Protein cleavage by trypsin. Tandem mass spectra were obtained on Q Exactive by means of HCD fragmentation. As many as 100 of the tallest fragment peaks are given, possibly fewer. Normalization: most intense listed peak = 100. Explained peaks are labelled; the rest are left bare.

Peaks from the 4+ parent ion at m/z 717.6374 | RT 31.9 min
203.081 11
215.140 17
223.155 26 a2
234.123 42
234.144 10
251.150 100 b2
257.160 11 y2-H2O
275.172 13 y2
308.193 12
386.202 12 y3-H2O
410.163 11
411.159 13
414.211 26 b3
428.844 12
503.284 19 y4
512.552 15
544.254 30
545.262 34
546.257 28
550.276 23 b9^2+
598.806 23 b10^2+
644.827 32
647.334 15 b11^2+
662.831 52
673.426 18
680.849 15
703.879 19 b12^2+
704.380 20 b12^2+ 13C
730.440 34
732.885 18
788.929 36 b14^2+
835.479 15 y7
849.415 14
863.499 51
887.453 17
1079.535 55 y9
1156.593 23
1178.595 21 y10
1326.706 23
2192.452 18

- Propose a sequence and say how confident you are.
  LHYVDSDRIPPIIGLVDEGFKVEQK
Estimated confidence: 0.99
Alternative assignments: none in contention

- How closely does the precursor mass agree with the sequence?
  Error -0.8 ppm vs. calculated m/z 717.6380.